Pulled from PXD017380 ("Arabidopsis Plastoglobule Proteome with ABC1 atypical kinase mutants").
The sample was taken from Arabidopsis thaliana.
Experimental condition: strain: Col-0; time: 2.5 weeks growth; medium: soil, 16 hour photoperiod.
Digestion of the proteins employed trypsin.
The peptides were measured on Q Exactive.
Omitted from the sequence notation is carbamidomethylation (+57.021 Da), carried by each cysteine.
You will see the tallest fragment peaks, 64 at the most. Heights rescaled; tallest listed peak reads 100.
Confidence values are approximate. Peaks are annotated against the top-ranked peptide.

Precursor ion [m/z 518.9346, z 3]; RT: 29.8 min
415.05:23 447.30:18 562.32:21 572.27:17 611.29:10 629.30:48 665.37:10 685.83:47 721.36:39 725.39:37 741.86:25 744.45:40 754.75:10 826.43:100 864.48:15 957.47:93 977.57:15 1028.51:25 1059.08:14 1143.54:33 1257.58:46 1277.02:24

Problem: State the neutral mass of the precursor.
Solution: From (m/z − 1.00728) × 3 we get 1553.782 Da.

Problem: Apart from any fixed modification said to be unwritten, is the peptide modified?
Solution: No modifications to list.

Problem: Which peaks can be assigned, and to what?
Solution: 447.30 (y4) | 562.32 (y5 +D) | 725.39 (y6 +Y) | 826.43 (y7 +T) | 957.47 (y8 +M) | 1028.51 (y9 +A) | 1143.54 (y10 +D) | 572.27 (y10²⁺) | 1257.58 (y11 +N) | 629.30 (y11²⁺) | 685.83 (y12²⁺ +L) | 721.36 (y13²⁺ +A)

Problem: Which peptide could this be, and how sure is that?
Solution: LALNDAMTYDKATK
Certainty: confident, 99%

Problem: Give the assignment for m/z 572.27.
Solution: Ion y10²⁺ is the peak at m/z 572.27: the last 10 residues (DAMTYDKATK), charge 2+.

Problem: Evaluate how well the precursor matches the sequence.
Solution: The error is +3.9 ppm relative to the theoretical m/z of 518.9326.

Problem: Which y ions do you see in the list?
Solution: y4, y5, y6, y7, y8, y9, y10, y11, y12 and y13.

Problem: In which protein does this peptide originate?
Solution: Thylakoid lumenal 29 kDa protein, chloroplastic (TL29, P82281), residues 119 to 132 (shared; other genes: 2).